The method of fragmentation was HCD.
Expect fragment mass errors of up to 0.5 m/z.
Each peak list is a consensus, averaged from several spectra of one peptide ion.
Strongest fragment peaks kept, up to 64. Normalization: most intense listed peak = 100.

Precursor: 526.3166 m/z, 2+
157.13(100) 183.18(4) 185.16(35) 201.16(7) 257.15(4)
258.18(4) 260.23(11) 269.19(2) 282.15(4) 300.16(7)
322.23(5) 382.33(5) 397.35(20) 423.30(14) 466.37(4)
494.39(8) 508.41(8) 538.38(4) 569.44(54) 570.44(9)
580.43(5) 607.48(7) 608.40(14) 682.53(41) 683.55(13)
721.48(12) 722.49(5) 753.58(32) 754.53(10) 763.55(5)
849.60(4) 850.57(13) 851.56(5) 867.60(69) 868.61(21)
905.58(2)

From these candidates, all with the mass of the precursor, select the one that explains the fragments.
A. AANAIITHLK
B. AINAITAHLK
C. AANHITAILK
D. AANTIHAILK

Which one? B, AINAITAHLK. Matched b and y ion counts: 4 for A, 8 for B, 4 for C and 4 for D.

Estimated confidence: 0.99
Peaks accounted for:
ion	m/z
y2	260.23
y3	397.35
y5	569.44
y6	682.53
y7	753.58
y8	867.60
b2	185.16
b9	905.58
y8-H2O	849.60
y8-NH3	850.57
b3-NH3	282.15
b5-NH3	466.37
a2	157.13
y5 M+1	570.44
y6 M+1	683.55
y7 M+1	754.53
y8-NH3 M+1	851.56
y8 M+1	868.61